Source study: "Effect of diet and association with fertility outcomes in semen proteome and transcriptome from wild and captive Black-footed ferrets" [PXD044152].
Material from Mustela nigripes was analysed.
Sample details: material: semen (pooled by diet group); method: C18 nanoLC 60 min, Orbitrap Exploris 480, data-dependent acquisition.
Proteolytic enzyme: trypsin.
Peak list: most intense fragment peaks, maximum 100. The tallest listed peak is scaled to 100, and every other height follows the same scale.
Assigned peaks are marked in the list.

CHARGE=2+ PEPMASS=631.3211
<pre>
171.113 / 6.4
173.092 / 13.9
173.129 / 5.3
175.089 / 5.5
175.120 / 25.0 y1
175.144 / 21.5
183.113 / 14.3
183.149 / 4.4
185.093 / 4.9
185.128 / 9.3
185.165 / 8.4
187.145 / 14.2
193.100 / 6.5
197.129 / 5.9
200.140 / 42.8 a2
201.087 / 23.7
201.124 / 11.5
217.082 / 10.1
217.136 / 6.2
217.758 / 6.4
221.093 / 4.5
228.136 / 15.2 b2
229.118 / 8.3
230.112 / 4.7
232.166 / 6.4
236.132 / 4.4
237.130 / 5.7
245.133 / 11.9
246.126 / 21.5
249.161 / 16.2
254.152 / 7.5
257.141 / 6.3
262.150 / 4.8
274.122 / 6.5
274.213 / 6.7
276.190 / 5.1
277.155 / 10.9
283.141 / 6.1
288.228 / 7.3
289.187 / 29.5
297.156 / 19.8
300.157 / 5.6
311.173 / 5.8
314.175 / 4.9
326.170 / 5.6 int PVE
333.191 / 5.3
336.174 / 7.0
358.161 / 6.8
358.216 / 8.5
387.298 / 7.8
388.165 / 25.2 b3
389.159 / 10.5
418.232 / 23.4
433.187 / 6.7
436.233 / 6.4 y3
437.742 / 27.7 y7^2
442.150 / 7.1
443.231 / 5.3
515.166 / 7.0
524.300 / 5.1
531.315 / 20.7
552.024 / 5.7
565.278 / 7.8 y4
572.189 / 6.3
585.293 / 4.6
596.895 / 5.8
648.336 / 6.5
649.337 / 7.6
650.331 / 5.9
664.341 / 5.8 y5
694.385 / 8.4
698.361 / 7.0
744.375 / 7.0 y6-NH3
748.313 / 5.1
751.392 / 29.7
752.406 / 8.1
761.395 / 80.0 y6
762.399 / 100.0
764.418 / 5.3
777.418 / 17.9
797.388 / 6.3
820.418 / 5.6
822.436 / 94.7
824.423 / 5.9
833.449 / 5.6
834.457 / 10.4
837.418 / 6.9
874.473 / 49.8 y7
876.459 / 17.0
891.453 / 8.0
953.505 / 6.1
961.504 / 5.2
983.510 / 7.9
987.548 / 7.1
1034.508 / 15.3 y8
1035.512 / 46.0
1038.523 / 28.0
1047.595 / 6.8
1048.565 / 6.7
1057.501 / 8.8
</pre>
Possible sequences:
- NLC(+57.02)LPVENFR, probability 99%
Mods: carbamidomethylation on C3
Chemical formula: C55H88N16O16S
Precursor mass error: -0.7 ppm
Explained intensity: 24%
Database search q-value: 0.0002
Neutral mass: 1260.628 Da
Stretches of unproven order: N1-L2, N8-F9